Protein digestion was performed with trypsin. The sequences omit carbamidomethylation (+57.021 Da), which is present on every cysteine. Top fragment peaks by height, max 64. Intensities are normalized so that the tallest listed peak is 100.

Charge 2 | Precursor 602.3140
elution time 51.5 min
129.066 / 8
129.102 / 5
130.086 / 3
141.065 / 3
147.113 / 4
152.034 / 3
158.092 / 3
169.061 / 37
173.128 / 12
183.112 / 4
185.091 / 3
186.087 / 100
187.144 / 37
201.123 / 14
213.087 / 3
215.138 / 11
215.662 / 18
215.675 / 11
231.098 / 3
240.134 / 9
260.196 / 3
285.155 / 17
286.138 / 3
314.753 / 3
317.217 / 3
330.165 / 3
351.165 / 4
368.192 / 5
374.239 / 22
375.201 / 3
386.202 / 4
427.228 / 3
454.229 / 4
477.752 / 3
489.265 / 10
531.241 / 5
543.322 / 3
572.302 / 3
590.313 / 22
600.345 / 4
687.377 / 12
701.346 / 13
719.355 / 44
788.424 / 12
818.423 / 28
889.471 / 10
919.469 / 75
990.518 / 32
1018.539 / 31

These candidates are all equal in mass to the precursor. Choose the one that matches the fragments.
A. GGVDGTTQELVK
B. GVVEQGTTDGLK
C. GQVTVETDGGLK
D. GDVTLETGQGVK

GQVTVETDGGLK, listed as C. Matched ions (b and y): 2 for A, 3 for B, 13 for C and 1 for D.

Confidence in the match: 99%
Fragment assignments:
129.102: y1-H2O
130.086: y1-NH3
147.113: y1
158.092: a2
169.061: b2-NH3
173.128: VT-CO internal
183.112: VT-H2O internal
186.087: b2
201.123: VT internal
213.087: ET-H2O internal
231.098: ET internal
260.196: y2
285.155: b3
317.217: y3
330.165: TVE internal
368.192: b4-H2O
374.239: y4
386.202: b4
489.265: y5
572.302: y6-H2O
590.313: y6
701.346: y7-H2O
719.355: y7
818.423: y8
919.469: y9
1018.539: y10